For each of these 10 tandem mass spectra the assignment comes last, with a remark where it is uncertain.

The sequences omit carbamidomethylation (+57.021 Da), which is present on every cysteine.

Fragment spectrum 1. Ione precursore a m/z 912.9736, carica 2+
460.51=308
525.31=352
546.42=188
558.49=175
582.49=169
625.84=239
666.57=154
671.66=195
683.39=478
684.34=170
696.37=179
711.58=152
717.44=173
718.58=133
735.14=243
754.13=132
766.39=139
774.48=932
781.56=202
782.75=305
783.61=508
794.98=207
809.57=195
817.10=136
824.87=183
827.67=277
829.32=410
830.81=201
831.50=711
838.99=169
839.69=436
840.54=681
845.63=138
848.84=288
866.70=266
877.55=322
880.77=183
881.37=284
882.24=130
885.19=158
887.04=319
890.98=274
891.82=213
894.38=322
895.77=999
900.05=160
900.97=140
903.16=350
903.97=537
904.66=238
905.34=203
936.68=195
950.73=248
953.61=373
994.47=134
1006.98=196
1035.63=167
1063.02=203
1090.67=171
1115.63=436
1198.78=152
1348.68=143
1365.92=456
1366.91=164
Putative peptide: RAPSVANIGSHCDLSLK (confidence 99%)
Matched intensity: 23%
Assignments: 460.51 y4+; 558.49 y5-NH3+; 582.49 b6+; 696.37 b7+; 717.44 y6-H2O+; 783.61 b15++; 809.57 b8+; 866.70 b9+; 903.97 precursor-H2O++; 936.68 b10-NH3+; 953.61 b10+; 1090.67 b11+; 1348.68 b13-NH3+; 1365.92 b13+; 1366.91 b13+ isotope

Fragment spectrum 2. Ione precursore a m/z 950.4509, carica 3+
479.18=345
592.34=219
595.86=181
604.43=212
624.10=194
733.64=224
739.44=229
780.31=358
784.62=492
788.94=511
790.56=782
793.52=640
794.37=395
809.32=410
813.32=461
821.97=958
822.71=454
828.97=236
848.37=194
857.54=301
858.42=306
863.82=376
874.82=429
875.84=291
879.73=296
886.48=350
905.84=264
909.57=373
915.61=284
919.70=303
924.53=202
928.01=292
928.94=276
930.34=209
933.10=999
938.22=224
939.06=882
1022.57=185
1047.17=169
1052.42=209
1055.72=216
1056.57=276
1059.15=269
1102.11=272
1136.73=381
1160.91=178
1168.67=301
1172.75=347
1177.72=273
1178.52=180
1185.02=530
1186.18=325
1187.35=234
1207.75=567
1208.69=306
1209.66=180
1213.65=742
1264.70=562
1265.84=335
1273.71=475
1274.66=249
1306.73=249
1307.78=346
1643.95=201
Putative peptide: no reliable match

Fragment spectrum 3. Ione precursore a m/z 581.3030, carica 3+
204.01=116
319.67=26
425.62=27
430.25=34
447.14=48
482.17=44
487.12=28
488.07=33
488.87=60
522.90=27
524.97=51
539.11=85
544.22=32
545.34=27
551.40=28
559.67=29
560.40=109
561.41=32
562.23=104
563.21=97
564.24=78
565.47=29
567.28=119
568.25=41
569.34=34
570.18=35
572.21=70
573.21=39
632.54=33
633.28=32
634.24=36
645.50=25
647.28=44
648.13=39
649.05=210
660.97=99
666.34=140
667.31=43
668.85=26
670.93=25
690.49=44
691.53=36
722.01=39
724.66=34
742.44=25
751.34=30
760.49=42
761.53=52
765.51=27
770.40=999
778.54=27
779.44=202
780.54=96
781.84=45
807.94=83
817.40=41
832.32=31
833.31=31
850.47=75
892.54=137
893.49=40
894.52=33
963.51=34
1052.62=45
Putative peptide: [Gln->pyro-Glu]-QGIREVILCKDQDGK (confidence 99%)
Matched intensity: 30%
Assignments: 204.01 y2+; 447.14 y4+; 539.11 y9++; 562.23 y5+; 567.28 b5+; 568.25 b5+ isotope; 666.34 b6+; 667.31 b6+ isotope; 779.44 b7+; 780.54 b7+ isotope; 850.47 y7+; 892.54 b8+; 893.49 b8+ isotope; 963.51 y8+; 1052.62 b9+

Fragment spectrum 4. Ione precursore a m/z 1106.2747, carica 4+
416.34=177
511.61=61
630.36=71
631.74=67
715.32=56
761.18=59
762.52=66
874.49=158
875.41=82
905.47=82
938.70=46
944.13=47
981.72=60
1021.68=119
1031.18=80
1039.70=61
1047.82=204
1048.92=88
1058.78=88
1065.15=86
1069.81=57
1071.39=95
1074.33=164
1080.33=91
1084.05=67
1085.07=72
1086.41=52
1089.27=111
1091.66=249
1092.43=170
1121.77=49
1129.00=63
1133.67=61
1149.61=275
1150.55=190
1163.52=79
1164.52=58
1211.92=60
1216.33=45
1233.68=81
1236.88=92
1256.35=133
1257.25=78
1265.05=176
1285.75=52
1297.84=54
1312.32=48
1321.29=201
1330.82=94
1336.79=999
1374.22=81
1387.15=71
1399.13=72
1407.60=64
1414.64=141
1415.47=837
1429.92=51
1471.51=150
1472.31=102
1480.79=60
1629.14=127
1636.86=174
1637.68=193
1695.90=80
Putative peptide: unknown

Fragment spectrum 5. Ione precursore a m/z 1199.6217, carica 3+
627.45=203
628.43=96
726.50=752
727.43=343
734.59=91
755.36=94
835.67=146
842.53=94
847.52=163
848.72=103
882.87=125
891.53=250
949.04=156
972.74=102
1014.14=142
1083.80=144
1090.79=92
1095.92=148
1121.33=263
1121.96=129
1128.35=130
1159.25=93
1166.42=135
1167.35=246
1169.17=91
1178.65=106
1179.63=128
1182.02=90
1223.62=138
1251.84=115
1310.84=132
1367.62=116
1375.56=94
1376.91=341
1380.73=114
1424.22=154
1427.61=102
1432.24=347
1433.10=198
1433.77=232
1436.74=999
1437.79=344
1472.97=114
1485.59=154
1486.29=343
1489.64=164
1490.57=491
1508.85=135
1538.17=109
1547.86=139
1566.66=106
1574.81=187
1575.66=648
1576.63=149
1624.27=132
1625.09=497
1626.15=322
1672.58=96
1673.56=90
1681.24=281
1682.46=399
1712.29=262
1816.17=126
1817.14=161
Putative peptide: VHLVGIDIFTGKKYEDICPSTHNMDVPNIKR (confidence 99%)
Matched intensity: 36%
Assignments: 627.45 y5+; 628.43 y5+ isotope; 726.50 y6+; 727.43 y6+ isotope; 734.59 b7+; 847.52 b8+; 848.72 b8+ isotope; 891.53 y15++; 949.04 y16++; 972.74 y8+; 1128.35 b20-H2O++; 1159.25 y19++; 1178.65 b21-H2O++; 1223.62 y10+; 1251.84 y21++; 1375.56 y23++; 1432.24 y24++; 1489.64 y25++; 1508.85 y13+; 1574.81 y27++; 1624.27 y28++; 1681.24 y29++; 1712.29 b30++; 1816.17 b16+; 1817.14 b16+ isotope

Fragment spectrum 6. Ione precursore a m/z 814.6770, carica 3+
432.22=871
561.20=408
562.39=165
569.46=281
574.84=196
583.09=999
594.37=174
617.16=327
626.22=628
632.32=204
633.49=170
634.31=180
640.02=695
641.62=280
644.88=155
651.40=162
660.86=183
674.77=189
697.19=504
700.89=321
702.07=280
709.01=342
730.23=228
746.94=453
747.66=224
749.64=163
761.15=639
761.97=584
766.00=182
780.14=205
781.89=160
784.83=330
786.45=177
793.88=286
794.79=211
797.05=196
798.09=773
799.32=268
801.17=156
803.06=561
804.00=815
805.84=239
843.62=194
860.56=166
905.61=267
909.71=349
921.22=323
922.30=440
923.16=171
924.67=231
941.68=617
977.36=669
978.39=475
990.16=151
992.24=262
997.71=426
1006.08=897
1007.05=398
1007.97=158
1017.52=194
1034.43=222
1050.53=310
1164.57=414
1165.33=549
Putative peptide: GFNGIHCQHNINECEAEPCR (confidence 99%)
Matched intensity: 39%
Assignments: 432.22 y3+; 561.20 y4+; 562.39 y4+ isotope; 626.22 b6+; 632.32 y5+; 640.02 b11++; 697.19 b12++; 746.94 y18+++; 761.15 y6+ or b13++; 786.45 b7+; 921.22 y7+; 941.68 b16++; 977.36 y15++; 1006.08 b17++; 1034.43 b9-NH3+ or y16++; 1050.53 y8+; 1164.57 y9+; 1165.33 b10+

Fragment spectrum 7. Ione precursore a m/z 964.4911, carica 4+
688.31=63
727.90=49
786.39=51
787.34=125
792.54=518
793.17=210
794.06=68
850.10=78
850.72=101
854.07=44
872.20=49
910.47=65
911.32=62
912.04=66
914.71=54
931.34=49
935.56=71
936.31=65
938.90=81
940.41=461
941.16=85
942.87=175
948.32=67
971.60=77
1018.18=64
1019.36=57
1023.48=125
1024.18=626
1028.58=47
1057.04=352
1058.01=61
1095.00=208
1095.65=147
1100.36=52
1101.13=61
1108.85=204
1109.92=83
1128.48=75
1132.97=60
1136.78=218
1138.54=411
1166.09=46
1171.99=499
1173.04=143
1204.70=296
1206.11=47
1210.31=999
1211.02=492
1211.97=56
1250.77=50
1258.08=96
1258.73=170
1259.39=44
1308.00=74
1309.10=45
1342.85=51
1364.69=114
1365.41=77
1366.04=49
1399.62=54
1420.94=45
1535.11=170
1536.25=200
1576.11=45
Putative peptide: VKDTEDVPMILVGNKCDLEDERVVGKEQGQNLAR (confidence 99%)
Matched intensity: 48%
Assignments: 688.31 b6+; 786.39 y7+; 787.34 b7+; 792.54 y14++; 850.10 y15++; 1024.18 b27+++; 1028.58 y18++; 1057.04 y28+++; 1095.00 y29+++; 1108.85 y19++; 1128.48 b10+; 1136.78 b20++; 1171.99 y31+++; 1210.31 y32+++; 1258.08 y22++; 1364.69 y24++; 1420.94 y25++; 1535.11 y27++ or b27++

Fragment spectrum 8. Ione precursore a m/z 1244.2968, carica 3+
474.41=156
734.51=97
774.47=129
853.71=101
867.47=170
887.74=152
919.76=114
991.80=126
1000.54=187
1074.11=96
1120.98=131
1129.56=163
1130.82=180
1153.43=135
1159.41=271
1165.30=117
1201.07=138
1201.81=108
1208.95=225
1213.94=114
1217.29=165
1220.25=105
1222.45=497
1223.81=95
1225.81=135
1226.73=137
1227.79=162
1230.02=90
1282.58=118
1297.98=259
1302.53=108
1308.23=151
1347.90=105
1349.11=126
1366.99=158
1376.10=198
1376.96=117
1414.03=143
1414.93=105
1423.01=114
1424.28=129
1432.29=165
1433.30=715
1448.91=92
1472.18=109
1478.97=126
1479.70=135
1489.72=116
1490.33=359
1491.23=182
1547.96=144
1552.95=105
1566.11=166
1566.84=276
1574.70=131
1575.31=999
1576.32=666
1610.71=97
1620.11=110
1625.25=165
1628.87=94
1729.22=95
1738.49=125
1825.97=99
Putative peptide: unassigned

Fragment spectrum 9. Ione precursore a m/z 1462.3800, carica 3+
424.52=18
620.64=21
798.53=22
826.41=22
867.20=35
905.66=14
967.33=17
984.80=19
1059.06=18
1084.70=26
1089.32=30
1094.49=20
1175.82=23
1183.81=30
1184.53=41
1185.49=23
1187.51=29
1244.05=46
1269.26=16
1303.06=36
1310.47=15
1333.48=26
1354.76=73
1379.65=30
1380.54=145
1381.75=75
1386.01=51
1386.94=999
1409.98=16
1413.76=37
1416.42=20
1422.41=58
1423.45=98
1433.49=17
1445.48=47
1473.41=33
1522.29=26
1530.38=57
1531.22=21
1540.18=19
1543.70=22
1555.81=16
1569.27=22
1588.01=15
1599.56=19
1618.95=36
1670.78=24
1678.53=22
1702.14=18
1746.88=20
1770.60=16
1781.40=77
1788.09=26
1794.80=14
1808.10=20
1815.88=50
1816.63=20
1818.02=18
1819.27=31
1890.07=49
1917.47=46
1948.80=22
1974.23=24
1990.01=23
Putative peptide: no peptide assigned

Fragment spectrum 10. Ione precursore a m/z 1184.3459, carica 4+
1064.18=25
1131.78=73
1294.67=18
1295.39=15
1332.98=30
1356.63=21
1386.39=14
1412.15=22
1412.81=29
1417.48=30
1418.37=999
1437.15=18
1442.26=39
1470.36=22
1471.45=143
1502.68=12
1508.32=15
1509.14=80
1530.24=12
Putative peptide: no reliable match

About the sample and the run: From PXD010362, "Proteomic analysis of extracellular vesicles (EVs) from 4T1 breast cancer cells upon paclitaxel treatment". Sample species: Mus musculus. Spectra from LTQ Orbitrap Elite. The fragment scans are low resolution (about ±0.5 m/z).